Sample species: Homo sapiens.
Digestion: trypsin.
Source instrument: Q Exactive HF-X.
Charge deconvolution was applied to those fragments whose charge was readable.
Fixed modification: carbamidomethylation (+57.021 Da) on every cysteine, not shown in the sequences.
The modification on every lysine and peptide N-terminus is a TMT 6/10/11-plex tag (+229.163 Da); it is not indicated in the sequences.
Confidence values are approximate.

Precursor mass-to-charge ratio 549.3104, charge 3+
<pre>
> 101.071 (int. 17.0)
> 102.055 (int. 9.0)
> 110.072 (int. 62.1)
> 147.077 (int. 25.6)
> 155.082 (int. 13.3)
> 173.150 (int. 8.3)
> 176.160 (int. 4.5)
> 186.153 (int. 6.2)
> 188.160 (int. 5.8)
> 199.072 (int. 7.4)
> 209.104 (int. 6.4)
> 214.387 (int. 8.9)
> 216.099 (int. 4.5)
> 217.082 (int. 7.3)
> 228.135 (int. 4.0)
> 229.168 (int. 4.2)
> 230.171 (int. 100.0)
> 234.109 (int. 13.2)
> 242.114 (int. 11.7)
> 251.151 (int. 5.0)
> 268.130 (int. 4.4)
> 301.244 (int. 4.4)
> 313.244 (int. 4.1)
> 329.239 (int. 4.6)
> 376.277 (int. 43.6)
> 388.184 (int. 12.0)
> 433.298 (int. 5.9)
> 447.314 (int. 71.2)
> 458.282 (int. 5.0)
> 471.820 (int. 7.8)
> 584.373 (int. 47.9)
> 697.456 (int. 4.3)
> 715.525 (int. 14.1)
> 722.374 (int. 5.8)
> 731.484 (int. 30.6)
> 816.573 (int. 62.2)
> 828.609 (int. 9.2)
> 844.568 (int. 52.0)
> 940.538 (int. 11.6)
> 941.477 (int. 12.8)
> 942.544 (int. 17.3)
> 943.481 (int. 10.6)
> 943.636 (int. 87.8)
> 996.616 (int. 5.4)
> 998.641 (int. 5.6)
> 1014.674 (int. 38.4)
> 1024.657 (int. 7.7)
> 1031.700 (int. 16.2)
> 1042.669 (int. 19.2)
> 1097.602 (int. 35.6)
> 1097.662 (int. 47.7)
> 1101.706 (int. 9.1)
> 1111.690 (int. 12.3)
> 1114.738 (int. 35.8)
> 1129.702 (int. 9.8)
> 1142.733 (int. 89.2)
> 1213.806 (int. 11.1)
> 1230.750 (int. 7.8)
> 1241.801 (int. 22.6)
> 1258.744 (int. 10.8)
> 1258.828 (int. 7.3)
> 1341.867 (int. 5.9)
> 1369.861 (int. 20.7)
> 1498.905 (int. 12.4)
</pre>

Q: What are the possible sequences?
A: KSGIPTSEPGSQ
Confidence in the match: 0.99

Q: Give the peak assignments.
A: [(101.07, "imm Q"), (102.06, "imm E"), (147.08, "y1"), (216.10, "y2-H2O"), (217.08, "y2-NH3"), (230.17, "whole tag"), (234.11, "y2"), (388.18, "y4"), (731.48, "b3"), (816.57, "a4"), (844.57, "b4"), (1014.67, "a6"), (1024.66, "b6-H2O"), (1042.67, "b6"), (1101.71, "a7"), (1111.69, "b7-H2O"), (1129.70, "b7"), (1230.75, "a8"), (1258.74, "b8")]